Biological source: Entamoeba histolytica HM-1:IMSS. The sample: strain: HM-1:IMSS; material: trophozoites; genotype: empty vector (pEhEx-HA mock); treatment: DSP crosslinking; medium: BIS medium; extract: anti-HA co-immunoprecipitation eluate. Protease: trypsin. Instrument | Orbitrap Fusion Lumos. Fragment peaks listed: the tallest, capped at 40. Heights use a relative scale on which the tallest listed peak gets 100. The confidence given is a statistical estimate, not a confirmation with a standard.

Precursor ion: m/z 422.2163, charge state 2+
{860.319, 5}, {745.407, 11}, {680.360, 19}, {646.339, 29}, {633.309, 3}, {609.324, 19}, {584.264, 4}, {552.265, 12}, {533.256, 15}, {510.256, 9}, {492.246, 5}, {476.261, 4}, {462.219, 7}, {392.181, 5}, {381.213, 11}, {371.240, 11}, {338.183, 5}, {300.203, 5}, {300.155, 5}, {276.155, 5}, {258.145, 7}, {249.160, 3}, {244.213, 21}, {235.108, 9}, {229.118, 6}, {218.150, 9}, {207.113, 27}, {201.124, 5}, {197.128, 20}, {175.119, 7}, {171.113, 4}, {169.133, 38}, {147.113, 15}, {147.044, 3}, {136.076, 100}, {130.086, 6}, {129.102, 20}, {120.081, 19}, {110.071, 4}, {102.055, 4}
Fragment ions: imm. E at 102.06; y(1)-H2O at 129.10; y(1)-NH3 at 130.09; imm. Y at 136.08; y(1) at 147.11; int. AV at 171.11; y(2)-NH3 at 201.12; a(2) at 207.11; y(2) at 218.15; int. VE at 229.12; b(2) at 235.11; int. AVE at 300.16; y(3) at 381.21; int. VEY at 392.18; y(4)-H2O at 492.25; y(4) at 510.26; y(5) at 609.32; y(6) at 680.36
Leading candidate: YAVEYAK
Probability: 99%
Lower-ranked matches: none close
Modifications: none; Bond coverage: 6 of 6; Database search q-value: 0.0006; Protein's organism: Entamoeba histolytica; Order not fixed by the main ion series: none